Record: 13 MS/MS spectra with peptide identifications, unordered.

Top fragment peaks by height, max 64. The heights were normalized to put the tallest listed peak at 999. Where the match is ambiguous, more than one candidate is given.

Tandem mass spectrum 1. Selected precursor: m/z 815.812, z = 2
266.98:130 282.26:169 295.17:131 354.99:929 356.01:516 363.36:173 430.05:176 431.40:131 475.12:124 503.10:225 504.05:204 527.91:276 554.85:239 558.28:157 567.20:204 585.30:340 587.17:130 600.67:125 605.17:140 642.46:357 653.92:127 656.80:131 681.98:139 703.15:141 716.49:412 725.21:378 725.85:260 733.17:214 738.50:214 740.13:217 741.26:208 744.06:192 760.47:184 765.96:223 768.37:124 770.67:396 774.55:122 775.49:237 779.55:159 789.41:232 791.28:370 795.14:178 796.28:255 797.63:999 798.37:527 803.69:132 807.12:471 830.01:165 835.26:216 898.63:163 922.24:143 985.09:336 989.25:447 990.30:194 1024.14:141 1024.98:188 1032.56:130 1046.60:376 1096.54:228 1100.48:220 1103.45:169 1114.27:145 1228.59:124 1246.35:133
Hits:
* EGPPM(ox)GGPGGGM(ox)GGYDY - very likely, 90%
Chemical formula: C68H95N17O26S2; Intensity explained: 23%; Residues whose order the peaks leave open: E1-M5, P8-G9, G10-G13, G14-Y17
Annotation:
567.20 → b(6)-H2O
585.30 → b(6)
642.46 → b(7)
703.15 → y(6)-H2O
796.28 → b(9)
807.12 → precursor-H2O++
835.26 → y(8)
989.25 → y(10)
990.30 → y(10) iso1
1046.60 → y(11)
1096.54 → b(13)-H2O
1103.45 → y(12)
1114.27 → b(13)

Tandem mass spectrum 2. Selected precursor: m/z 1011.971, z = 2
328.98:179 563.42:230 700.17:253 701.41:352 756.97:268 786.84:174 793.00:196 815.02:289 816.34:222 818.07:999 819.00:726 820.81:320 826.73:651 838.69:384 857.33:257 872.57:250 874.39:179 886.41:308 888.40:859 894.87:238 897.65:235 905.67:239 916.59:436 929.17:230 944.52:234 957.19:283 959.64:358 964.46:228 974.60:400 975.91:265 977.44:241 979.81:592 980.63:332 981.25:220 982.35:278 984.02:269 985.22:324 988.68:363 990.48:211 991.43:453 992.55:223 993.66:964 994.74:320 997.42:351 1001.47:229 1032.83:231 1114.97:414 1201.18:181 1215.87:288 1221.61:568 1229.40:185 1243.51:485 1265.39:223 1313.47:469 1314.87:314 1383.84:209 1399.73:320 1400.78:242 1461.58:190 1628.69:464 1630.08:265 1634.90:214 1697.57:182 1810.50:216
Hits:
* M(ox)SC(cam)PAM(ox)AQLLSNTLYYK - very likely, 90%
Chemical formula: C87H139N21O28S3; Intensity explained: 12%; Residues whose order the peaks leave open: M1-S2, P4-M6, A7-L9, S11-K17
Annotation:
815.02 → y(14)++
888.40 → y(7)
894.87 → y(15)++
1001.47 → y(8)
1313.47 → y(11)
1628.69 → y(14)

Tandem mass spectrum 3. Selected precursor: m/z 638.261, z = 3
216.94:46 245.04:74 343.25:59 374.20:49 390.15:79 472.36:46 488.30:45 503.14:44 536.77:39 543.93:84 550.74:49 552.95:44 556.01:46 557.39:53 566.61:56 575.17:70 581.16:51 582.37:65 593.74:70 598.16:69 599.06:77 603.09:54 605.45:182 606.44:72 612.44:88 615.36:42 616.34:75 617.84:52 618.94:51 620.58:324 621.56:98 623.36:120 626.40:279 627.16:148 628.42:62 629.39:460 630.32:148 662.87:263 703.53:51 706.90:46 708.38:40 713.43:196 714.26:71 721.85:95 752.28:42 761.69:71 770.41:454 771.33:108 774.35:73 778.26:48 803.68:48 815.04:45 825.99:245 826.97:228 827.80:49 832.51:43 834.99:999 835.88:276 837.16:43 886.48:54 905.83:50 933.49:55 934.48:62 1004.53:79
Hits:
* DEENTDGLDDFDDKER - very likely, 90%
Chemical formula: C76H113N21O37; Intensity explained: 39%; Residues whose order the peaks leave open: D1-E2, G7-F11, D12-R16
Annotation:
245.04 → b(2)
374.20 → b(3)
488.30 → b(4)
543.93 → b(10)-H2O++
605.45 → y(10)++
626.40 → b(11)++
662.87 → y(11)++
713.43 → y(12)++
770.41 → y(13)++
825.99 → y(14)-H2O++
834.99 → y(14)++

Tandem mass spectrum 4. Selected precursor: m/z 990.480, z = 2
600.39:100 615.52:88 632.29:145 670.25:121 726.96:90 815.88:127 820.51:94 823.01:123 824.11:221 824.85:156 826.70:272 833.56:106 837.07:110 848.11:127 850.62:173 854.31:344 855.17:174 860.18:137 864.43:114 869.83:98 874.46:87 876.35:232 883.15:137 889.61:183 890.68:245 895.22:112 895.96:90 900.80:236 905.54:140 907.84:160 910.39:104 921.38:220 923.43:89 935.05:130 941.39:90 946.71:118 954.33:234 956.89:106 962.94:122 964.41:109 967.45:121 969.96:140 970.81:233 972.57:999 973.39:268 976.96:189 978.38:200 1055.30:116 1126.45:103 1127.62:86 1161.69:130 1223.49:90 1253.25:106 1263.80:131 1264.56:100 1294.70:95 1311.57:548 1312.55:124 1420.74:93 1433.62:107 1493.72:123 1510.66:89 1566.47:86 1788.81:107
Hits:
* VPSWAQPGSSEPPPWETK - very likely, 90%
Chemical formula: C91H130N22O28; Intensity explained: 17%; Residues whose order the peaks leave open: V1-W4, A5-Q6, P7-S9, S10-E11, P13-K18
Annotation:
854.31 → y(7)
855.17 → y(7) iso1
910.39 → b(9)
1126.45 → b(11)
1127.62 → b(11) iso1
1223.49 → b(12)
1311.57 → y(12)
1312.55 → y(12) iso1
1493.72 → y(14)-NH3
1510.66 → y(14)

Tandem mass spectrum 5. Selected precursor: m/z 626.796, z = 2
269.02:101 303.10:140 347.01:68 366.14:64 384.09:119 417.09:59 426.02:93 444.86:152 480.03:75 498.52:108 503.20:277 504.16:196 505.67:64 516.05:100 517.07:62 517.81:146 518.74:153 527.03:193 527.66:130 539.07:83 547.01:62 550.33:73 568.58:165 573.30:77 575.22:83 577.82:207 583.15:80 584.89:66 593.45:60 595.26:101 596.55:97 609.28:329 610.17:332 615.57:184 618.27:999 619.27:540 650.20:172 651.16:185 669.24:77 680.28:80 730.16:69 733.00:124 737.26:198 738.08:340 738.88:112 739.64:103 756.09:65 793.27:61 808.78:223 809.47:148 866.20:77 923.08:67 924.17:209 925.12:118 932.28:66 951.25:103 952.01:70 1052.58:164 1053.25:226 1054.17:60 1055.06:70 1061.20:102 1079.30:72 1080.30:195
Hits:
* VTEDASM(ox)SIQR - near certain, 99%
Chemical formula: C49H85N15O21S; Intensity explained: 12%; Residues whose order the peaks leave open: V1-A5, S8-I9, Q10-R11
Annotation:
303.10 → y(2)
417.09 → a(4)
503.20 → y(4)
516.05 → b(5)
575.22 → a(6)
650.20 → y(5)
737.26 → y(6)
932.28 → b(9)-H2O

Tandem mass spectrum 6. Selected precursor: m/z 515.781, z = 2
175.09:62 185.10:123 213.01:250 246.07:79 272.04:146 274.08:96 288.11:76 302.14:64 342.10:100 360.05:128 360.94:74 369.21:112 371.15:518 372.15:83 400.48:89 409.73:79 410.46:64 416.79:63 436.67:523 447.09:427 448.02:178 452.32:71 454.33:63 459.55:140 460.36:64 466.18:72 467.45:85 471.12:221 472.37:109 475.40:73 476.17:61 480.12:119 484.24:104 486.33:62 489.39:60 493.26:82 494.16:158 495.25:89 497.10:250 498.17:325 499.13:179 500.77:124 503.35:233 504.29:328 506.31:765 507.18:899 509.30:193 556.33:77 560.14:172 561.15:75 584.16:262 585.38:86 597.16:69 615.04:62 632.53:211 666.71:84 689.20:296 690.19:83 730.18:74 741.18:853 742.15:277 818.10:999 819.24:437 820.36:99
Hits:
* IVEEISNAR - near certain, 99%
Chemical formula: C43H75N13O16; Intensity explained: 39%; Residues whose order the peaks leave open: I1-V2
Annotation:
175.09 → y(1)
185.10 → a(2)
213.01 → b(2)
246.07 → y(2)
342.10 → b(3)
360.05 → y(3)
409.73 → y(7)++
447.09 → y(4)
448.02 → y(4) iso1
471.12 → b(4)
507.18 → precursor-H2O++
560.14 → y(5)
561.15 → y(5) iso1
584.16 → b(5)
689.20 → y(6)
690.19 → y(6) iso1
818.10 → y(7)
819.24 → y(7) iso1

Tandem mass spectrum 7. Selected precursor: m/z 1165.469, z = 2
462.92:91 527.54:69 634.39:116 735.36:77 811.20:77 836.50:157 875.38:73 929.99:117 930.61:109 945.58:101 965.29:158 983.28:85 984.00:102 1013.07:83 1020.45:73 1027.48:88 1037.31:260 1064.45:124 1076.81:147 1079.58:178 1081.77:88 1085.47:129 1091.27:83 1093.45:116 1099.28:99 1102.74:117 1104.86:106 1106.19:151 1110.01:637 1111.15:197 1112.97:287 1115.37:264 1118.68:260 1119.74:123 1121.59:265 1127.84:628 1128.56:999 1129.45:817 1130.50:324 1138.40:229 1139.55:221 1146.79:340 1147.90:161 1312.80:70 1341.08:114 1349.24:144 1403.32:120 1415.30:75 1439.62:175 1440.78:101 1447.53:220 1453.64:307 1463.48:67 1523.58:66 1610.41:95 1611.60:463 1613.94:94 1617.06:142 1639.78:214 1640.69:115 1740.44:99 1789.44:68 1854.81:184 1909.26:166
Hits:
* DSGTDNEGDETDEETTELSSAK - very likely, 90%
Chemical formula: C89H140N24O49; Intensity explained: 17%; Residues whose order the peaks leave open: D1-S2, G3-D5, N6-E7, G8-D9, D12-E13, E17-K22
Annotation:
634.39 → y(6)
735.36 → y(7)
836.50 → y(8)
965.29 → y(9)
1020.45 → b(10)
1064.45 → y(20)++
1093.45 → a(11)
1121.59 → b(11)
1439.62 → y(13)
1440.78 → y(13) iso1
1611.60 → y(15)
1854.81 → y(17)

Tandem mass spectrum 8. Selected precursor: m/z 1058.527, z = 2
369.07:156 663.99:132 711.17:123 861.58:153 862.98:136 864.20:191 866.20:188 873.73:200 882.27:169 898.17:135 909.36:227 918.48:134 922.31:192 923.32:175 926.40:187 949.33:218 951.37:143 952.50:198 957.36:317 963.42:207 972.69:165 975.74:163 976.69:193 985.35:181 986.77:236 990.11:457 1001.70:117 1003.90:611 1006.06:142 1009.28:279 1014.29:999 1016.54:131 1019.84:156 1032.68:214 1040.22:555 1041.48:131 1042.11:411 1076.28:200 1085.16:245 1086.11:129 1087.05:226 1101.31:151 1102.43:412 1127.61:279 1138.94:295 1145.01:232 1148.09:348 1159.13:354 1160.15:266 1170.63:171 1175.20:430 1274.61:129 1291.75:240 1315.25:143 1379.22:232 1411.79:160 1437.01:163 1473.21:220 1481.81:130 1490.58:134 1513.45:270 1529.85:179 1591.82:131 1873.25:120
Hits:
* GDPLNEDTFIGPLIAESEAK - very likely, 90%
Chemical formula: C93H146N22O34; Intensity explained: 21%; Residues whose order the peaks leave open: G1-D2, P3-E6, D7-T8, P12-K20
Annotation:
957.36 → y(9)
972.69 → y(18)++
1014.29 → y(10)
1102.43 → b(10)
1127.61 → y(11)
1159.13 → b(11)
1160.15 → b(11) iso1
1274.61 → y(12)
1490.58 → y(14)

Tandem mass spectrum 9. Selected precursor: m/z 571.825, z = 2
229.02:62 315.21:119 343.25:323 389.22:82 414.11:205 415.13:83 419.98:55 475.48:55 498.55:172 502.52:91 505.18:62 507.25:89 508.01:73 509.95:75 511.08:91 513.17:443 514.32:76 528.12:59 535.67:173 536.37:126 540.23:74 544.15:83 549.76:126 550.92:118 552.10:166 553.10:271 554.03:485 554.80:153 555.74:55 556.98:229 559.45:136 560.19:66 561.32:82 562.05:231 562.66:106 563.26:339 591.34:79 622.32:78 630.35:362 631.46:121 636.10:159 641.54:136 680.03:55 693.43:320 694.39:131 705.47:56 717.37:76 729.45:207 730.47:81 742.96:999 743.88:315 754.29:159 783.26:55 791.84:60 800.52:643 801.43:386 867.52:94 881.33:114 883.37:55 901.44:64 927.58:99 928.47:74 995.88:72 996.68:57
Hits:
* (ac)-SNVAVGAILEK - near certain, 99%
Chemical formula: C50H87N13O17; Intensity explained: 40%; Residues whose order the peaks leave open: N2-V3, G6-A7, E10-K11
Annotation:
315.21 → a(3)
343.25 → b(3)
389.22 → y(3)
414.11 → b(4)
502.52 → y(4)
507.25 → y(10)++
513.17 → b(5)
514.32 → b(5) iso1
553.10 → b(6)-NH3
563.26 → precursor-H2O++
630.35 → y(6)
631.46 → y(6) iso1
729.45 → y(7)
730.47 → y(7) iso1
754.29 → b(8)
800.52 → y(8)
801.43 → y(8) iso1
867.52 → b(9)

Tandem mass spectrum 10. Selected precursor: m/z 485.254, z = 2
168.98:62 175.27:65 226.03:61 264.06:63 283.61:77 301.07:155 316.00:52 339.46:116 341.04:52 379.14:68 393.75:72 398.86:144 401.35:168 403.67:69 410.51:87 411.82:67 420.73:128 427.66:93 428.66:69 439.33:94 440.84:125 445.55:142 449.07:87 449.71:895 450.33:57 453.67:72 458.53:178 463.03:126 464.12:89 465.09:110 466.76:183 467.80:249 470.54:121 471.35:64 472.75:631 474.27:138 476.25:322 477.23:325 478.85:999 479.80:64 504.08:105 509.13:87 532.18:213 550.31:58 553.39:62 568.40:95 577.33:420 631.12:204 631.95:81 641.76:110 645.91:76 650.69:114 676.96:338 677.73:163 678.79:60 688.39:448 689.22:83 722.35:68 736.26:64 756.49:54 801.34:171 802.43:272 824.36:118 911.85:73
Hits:
* APLGPSGENK - very likely, 90%
Chemical formula: C41H68N12O15; Intensity explained: 27%; Residues whose order the peaks leave open: P5-K10
Annotation:
168.98 → b(2)
264.06 → b(3)-H2O
401.35 → y(8)++
449.71 → y(9)++
476.25 → precursor-H2O++
477.23 → precursor-NH3++
631.12 → y(6)
631.95 → y(6) iso1
688.39 → y(7)
689.22 → y(7) iso1
801.34 → y(8)

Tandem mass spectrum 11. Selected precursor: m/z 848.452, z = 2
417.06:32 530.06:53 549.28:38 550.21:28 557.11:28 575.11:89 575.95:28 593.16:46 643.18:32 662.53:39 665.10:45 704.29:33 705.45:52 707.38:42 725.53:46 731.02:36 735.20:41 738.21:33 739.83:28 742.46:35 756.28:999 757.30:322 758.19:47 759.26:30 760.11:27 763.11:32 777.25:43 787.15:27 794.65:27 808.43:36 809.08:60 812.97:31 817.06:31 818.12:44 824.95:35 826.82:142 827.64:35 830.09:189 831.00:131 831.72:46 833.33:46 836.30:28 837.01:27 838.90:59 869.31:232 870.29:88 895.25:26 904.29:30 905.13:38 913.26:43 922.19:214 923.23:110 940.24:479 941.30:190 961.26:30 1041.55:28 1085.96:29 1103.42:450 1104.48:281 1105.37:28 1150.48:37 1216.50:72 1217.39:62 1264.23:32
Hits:
* YDGGSIYAIPLGGTALK - very likely, 90%
Chemical formula: C78H122N18O24; Intensity explained: 65%; Residues whose order the peaks leave open: Y1-S5, Y7-A8, P10-L11, G12-K17
Annotation:
575.11 → b(6)-H2O
575.95 → b(6)-H2O iso1
593.16 → b(6)
756.28 → y(8)
757.30 → y(8) iso1
809.08 → b(8)-H2O
869.31 → y(9)
870.29 → y(9) iso1
922.19 → b(9)-H2O
923.23 → b(9)-H2O iso1
940.24 → b(9)
941.30 → b(9) iso1
1103.42 → y(11)
1104.48 → y(11) iso1
1150.48 → b(11)
1216.50 → y(12)
1217.39 → y(12) iso1

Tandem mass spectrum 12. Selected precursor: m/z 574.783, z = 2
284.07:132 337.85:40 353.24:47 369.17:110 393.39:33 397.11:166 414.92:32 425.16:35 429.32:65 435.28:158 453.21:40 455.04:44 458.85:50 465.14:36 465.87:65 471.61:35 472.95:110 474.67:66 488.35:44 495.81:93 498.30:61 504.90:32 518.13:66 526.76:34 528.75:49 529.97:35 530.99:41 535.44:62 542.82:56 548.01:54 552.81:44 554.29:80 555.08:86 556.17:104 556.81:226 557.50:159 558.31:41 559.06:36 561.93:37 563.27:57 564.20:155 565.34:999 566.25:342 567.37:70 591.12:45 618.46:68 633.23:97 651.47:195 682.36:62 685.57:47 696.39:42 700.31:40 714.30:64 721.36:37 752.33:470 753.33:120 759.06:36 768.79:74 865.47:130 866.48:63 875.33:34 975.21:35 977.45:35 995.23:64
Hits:
* GPEITSEPYR - near certain, 99%
Chemical formula: C50H77N13O18; Intensity explained: 49%; Residues whose order the peaks leave open: G1-E3, P8-R10
Annotation:
284.07 → b(3)
369.17 → a(4)
397.11 → b(4)
435.28 → y(3)
498.30 → b(5)
564.20 → y(4)
565.34 → precursor-H2O++
633.23 → y(5)-H2O
651.47 → y(5)
696.39 → b(7)-H2O
714.30 → b(7)
752.33 → y(6)
753.33 → y(6) iso1
865.47 → y(7)
866.48 → y(7) iso1
977.45 → y(8)-NH3

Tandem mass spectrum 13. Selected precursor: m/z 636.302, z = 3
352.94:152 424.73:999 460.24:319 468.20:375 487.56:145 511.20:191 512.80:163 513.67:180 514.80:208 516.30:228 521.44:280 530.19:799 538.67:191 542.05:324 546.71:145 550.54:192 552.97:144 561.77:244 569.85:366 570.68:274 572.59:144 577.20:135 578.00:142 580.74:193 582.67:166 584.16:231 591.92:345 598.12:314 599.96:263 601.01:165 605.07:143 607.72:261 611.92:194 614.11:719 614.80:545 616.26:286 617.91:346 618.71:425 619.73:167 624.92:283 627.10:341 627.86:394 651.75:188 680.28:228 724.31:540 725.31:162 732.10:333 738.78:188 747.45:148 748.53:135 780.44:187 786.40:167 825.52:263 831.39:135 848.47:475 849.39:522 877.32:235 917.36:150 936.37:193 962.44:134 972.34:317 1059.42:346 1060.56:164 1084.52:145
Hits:
* DSHGSLEVFSPAGYPSTR - very likely, 90%
Chemical formula: C83H123N23O29; Intensity explained: 35%; Residues whose order the peaks leave open: S2-V8, P11-A12, G13-Y14, P15-R18
Annotation:
424.73 → y(8)++
460.24 → y(4)
468.20 → y(9)++
530.19 → b(10)++
542.05 → y(10)++
598.12 → y(17)+++
614.11 → b(12)++
680.28 → y(6)
724.31 → b(14)++
831.39 → y(8)-NH3
848.47 → y(8)
972.34 → b(9)
1059.42 → b(10)
1060.56 → b(10) iso1

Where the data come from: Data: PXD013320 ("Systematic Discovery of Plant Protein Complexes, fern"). Material from Ceratopteris richardii was analysed. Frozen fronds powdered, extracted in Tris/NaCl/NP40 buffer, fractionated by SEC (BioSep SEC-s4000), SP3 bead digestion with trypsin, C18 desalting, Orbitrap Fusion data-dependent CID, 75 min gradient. The digestion used trypsin. Instrument used: Orbitrap Fusion. MS2 resolution: low (0.5 m/z tolerance).